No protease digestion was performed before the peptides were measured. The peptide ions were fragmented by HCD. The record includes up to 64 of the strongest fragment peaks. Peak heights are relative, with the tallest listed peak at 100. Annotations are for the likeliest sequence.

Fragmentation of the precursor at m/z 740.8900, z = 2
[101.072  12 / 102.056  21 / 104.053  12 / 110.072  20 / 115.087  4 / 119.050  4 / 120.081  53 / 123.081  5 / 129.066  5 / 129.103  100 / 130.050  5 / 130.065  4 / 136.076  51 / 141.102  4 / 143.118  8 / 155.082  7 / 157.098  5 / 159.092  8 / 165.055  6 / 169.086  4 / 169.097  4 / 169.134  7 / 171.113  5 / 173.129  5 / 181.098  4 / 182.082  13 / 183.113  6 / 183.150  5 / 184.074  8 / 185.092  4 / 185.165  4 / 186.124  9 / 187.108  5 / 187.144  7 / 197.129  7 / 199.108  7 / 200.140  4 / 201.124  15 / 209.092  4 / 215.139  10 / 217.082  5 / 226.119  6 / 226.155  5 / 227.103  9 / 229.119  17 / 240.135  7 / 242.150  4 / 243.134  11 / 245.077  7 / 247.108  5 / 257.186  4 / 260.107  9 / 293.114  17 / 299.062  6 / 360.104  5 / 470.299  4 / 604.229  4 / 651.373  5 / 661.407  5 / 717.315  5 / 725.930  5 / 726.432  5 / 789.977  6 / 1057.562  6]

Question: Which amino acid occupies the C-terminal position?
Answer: Tyrosine (Y).

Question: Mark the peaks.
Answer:
136.08 immonium Y
102.06 immonium E
229.12 b2
293.11 y2-H2O
201.12 a2
182.08 y1
104.05 immonium M
1057.56 b9
717.32 b6
651.37 y5
360.10 DED internal
604.23 b5
470.30 KVLE internal

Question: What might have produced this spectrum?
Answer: LDEDMLLKVLEY (confidence 0.99)

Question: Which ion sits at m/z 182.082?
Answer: m/z: 182.082 | Ion: y1 | Description: the last residue (Y), charge 1+